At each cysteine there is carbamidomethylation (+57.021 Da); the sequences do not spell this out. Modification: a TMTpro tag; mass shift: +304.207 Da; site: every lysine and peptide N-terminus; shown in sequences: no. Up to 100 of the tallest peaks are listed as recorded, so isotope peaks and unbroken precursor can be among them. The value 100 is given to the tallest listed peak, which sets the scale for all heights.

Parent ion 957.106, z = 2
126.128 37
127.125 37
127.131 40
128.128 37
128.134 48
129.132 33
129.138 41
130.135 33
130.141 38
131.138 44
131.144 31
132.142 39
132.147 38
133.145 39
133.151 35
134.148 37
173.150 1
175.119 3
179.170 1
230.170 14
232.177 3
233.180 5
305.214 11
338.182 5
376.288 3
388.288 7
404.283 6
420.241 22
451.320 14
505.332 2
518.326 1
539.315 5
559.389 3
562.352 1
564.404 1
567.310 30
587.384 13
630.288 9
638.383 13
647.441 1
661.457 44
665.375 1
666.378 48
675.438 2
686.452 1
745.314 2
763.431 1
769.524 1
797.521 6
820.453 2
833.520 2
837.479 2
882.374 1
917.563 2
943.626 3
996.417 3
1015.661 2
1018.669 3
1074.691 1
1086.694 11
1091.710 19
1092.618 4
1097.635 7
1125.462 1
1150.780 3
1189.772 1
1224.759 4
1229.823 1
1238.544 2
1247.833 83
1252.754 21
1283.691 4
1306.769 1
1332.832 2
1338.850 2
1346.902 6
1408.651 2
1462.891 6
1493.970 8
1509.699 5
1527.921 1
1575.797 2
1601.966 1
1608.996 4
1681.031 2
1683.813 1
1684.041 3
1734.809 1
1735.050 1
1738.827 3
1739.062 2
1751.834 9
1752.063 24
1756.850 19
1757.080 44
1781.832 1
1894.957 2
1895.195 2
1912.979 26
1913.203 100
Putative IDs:
#1 DFVPGKPLK [confident]
Mods: only the fixed ones
Matched intensity: 78%
Cleavages seen: 8 of 8
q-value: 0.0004
Organism: Python bivittatus
Neutral mass: 1912.197 Da
Assigned peaks: precursor (1913.20), y6 (1247.83), b3 (666.38), reporter (128.13), y3 (661.46), reporter (131.14), reporter (129.14), reporter (127.13), reporter (132.14), reporter (133.15), reporter (130.14), reporter (132.15), reporter (134.15), reporter (127.13), reporter (126.13), reporter (128.13), reporter (133.15), reporter (129.13), reporter (130.14), reporter (131.14), b2 (567.31), b1 (420.24), b6 (1252.75), y1 (451.32), a3 (638.38), internal-PGK (587.38), whole tag (305.21), y8 (1493.97), internal-PGKPL (797.52), y7 (1346.90), b8 (1462.89), a2 (539.32), a6 (1224.76), y5 (1150.78), b5 (820.45), b4 (763.43), internal-VPGK (686.45), y2 (564.40)

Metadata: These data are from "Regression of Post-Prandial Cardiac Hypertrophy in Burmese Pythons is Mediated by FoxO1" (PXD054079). The sample is from Python bivittatus. The digest was prepared with trypsin. These spectra were measured on Q Exactive HF-X. Note that fragments of known charge are reported as if singly charged.